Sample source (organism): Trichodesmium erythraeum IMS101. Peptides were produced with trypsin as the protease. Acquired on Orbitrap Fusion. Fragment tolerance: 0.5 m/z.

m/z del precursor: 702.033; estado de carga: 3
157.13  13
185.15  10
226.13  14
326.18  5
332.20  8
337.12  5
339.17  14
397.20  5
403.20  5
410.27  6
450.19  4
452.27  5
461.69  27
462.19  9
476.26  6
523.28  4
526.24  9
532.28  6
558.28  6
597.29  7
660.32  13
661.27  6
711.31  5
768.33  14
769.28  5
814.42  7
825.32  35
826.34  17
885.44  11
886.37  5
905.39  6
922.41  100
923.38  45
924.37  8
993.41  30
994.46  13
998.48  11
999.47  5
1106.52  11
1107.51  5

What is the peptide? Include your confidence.
ALFAEQPQLIAPGGNAYTSR 99%

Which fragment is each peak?
157.13 a2 or y1-H2O; 185.15 b2; 332.20 b3; 403.20 b4; 461.69 y9(2+); 526.24 y4; 532.28 b5; 597.29 y5; 660.32 b6; 661.27 b6 iso1; 711.31 y6; 768.33 y7; 769.28 y7 iso1; 825.32 y8; 826.34 y8 iso1; 885.44 b8; 886.37 b8 iso1; 905.39 y9-NH3; 922.41 y9; 923.38 y9 iso1; 993.41 y10; 994.46 y10 iso1; 998.48 b9; 999.47 b9 iso1; 1106.52 y11; 1107.51 y11 iso1